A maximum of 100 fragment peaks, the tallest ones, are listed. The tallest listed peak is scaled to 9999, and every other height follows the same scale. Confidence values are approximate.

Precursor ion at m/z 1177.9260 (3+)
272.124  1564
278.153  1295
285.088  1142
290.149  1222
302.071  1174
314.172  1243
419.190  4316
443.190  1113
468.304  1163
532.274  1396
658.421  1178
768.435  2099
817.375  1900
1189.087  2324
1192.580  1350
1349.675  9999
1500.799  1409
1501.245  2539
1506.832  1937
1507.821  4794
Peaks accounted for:
y(2) +MK 278.153
y(6) 768.435
y(13) 1506.832
y(25)^2 1349.675
b(3) +FAA 290.149
b(4) +E 419.190
b(5) +L 532.274
b(8)-NH3 817.375
int. AAE 272.124
int. AEL 314.172
Best hit: FAAELSTNPIINAGSGSEEHPTQALLDLYTIMK
Conf.: possible

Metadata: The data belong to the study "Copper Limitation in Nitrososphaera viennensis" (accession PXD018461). Sample: Nitrososphaera viennensis EN76. Proteins were cut into peptides with trypsin. Acquisition was done on Q Exactive Plus. Fragments with a clear isotope pattern were recalculated as singly charged ions.